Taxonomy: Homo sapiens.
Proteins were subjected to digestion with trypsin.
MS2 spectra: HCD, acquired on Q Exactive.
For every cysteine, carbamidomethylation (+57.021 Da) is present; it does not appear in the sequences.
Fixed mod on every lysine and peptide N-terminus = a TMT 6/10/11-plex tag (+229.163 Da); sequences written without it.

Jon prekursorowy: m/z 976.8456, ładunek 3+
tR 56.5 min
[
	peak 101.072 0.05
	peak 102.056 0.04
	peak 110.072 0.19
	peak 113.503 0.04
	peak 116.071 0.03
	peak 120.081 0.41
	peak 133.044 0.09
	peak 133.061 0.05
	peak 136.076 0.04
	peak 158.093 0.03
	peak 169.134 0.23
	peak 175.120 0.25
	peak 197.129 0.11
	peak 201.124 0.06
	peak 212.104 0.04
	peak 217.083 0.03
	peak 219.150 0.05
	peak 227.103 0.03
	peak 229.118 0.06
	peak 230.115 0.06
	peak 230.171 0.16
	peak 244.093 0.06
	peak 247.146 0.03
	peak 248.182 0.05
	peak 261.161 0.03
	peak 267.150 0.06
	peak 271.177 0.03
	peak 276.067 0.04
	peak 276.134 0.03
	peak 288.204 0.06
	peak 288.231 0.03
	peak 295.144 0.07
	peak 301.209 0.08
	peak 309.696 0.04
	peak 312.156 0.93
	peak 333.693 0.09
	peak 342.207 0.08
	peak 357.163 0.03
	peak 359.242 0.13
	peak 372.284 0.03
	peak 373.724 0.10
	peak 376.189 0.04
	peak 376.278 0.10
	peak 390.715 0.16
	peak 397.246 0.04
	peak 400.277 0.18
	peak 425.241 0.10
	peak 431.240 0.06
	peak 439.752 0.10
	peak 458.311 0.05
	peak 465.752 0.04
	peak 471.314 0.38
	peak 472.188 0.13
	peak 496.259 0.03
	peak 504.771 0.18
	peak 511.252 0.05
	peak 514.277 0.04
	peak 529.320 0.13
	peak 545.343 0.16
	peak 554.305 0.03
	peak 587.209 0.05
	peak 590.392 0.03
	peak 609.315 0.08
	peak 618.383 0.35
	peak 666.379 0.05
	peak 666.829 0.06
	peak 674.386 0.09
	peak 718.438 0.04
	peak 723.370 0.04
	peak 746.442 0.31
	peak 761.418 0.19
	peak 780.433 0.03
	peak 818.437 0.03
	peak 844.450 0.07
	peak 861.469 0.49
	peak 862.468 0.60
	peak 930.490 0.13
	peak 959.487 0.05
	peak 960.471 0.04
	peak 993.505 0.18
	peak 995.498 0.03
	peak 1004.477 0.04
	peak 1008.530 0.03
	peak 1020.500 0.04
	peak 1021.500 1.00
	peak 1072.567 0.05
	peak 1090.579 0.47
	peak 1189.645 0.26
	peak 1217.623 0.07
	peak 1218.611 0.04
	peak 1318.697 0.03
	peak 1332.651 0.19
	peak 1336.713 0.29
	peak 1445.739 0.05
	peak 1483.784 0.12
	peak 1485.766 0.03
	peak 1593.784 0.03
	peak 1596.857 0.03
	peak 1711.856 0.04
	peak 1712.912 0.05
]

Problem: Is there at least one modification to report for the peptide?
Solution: No.

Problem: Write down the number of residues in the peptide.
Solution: 24 residues in total.

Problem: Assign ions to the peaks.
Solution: 1021.50 (b(7)); 312.16 (PVD internal); 862.47 (y(8)); 861.47 (b(6)); 1090.58 (y(10)); 120.08 (imm(F)); 471.31 (b(3)); 618.38 (b(4)); 746.44 (b(5)); 1336.71 (y(12)); 1189.65 (y(11)); 175.12 (y(1)); 169.13 (PV-CO internal); 1332.65 (b(10)); 761.42 (y(7)); 400.28 (b(2)); 993.51 (a(7)); 545.34 (y(5)); 230.17 (whole tag); 359.24 (y(3)); 472.19 (DCPV internal); 1483.78 (y(13)); 197.13 (PV internal); 425.24 (PVDL internal); 674.39 (y(6)); 133.04 (imm(C(cam))); 301.21 (b(1)); 1217.62 (b(9)); 844.45 (b(6)-NH3); 295.14 (FF internal); 267.15 (FF-CO internal); 288.20 (y(2)); 201.12 (DL-CO internal); 244.09 (QD internal); 229.12 (DL internal); 219.15 (FV-CO internal); 1445.74 (b(11)); 1072.57 (y(10)-H2O); 458.31 (y(4)); 959.49 (y(9)-H2O); 101.07 (imm(Q)); 1004.48 (b(7)-NH3); 376.19 (DLF internal); 276.07 (DC internal); 960.47 (y(9)-NH3); 102.06 (imm(E)); 158.09 (y(1)-NH3); 1596.86 (y(14)); 357.16 (CPV internal); 590.39 (a(4)); 271.18 (y(2)-NH3); 217.08 (DT internal); 1318.70 (y(12)-H2O); 261.16 (LF internal); 247.15 (FV internal); 372.28 (a(2)); 276.13 (FQ internal)

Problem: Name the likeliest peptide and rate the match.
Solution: AVAFQDCPVDLFFVLDTSESVALR
Conf.: high

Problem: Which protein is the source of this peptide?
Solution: Collagen alpha-1(VI) chain (COL6A1, P12109), residues 28 to 51.